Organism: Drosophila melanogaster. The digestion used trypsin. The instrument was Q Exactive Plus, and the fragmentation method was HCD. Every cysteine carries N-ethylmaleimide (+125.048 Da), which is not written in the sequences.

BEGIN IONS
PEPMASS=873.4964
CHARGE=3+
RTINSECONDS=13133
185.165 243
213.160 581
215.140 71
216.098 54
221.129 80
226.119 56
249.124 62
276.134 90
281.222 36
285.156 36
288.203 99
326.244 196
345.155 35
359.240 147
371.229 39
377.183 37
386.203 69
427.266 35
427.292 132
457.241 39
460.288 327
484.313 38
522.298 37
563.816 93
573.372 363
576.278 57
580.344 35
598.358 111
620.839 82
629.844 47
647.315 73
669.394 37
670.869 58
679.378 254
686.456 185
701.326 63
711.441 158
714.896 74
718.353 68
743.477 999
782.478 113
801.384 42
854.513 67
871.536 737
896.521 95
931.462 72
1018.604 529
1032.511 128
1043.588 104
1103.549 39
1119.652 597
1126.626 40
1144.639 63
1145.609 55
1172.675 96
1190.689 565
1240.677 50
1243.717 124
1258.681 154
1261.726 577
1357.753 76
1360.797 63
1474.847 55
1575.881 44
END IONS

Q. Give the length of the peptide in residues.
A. Number of residues: 26.

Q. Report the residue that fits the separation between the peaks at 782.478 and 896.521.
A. Observed 114.043, residue mass 114.043, matched to asparagine (N).

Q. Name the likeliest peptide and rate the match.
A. VLITGGGIANFTNVAATFQGIITALR (99%)

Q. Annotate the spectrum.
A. {"185.17": "a2", "213.16": "b2", "215.14": "IT internal", "216.10": "TN internal", "221.13": "FT-CO internal", "249.12": "FT internal", "276.13": "FQ internal", "285.16": "NVA internal", "288.20": "y2", "326.24": "b3", "359.24": "y3", "377.18": "TFQ internal", "386.20": "TNVA internal", "427.27": "y8-H2O^2", "427.29": "b4", "460.29": "y4", "484.31": "b5", "573.37": "y5", "580.34": "b7-H2O", "598.36": "b7", "686.46": "y6", "711.44": "b8", "743.48": "y7", "782.48": "b9", "854.51": "y8-NH3", "871.54": "y8", "896.52": "b10", "1018.60": "y9", "1043.59": "b11", "1119.65": "y10", "1126.63": "b12-H2O", "1144.64": "b12", "1172.68": "y11-H2O", "1190.69": "y11", "1240.68": "b13-H2O", "1243.72": "y12-H2O", "1258.68": "b13", "1261.73": "y12", "1357.75": "b14", "1360.80": "y13", "1474.85": "y14", "1575.88": "y15"}

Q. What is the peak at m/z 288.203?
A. What appears at m/z 288.203 is y2, namely the last 2 residues (LR), charge 1+.

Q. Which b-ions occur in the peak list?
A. b2, b3, b4, b5, b7, b8, b9, b10, b11, b12, b13 and b14.

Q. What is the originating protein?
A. ATP-citrate synthase (Q6AWP8), residues 339 to 364; it is shared, with other genes numbering 1.